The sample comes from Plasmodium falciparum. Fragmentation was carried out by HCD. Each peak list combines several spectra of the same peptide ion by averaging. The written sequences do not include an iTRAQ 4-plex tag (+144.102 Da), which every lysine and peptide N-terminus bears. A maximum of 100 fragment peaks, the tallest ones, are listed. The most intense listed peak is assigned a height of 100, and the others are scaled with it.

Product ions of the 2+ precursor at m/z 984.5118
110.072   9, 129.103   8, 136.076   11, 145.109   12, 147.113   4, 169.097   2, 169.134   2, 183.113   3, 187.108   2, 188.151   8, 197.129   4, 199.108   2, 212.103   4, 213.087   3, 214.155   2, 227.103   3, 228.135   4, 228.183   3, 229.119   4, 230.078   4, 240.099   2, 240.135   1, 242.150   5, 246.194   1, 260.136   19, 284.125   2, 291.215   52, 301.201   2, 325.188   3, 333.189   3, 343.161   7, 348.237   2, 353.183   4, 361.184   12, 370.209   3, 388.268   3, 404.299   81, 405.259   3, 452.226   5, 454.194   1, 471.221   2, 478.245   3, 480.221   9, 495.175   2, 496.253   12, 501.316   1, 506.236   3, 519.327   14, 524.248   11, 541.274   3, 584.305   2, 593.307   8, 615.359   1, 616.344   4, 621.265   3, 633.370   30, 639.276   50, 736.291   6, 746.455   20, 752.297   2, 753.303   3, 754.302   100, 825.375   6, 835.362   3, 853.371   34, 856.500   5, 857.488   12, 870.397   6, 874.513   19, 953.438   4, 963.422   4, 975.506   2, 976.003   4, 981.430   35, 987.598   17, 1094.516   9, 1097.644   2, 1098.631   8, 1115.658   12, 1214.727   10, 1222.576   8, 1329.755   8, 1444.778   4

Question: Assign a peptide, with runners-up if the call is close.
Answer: DTYDDVQIQINDLK (confident)

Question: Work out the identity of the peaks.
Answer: 754.302 (b5), 404.299 (y2), 291.215 (y1), 639.276 (b4), 981.430 (b7), 853.371 (b6), 633.370 (y4), 746.455 (y5), 260.136 (b1), 874.513 (y6), 987.598 (y7), 519.327 (y3), 1115.658 (y8), 496.253 (a3), 857.488 (y6-NH3), 145.109 (intact tag), 361.184 (b2), 524.248 (b3), 136.076 (imm. Y), 1214.727 (y9), 1094.516 (b8), 1098.631 (y8-NH3), 1329.755 (y10), 1222.576 (b9), 343.161 (internal DVQ), 736.291 (b5-H2O), 825.375 (a6), 856.500 (y6-H2O), 242.150 (internal QI), 229.119 (internal DL), 953.438 (a7), 228.135 (internal VQ), 1444.778 (y11), 616.344 (y4-NH3), 230.078 (internal ND), 976.003 (precursor-NH3^2+), 963.422 (b7-H2O), 333.189 (a2), 370.209 (internal QIQ), 506.236 (b3-H2O), 621.265 (b4-H2O), 835.362 (b6-H2O), 975.506 (precursor-H2O^2+), 471.221 (internal QIND), 1097.644 (y8-H2O), 495.175 (internal TYDD), 214.155 (internal QI-CO), 501.316 (y3-H2O), 615.359 (y4-H2O)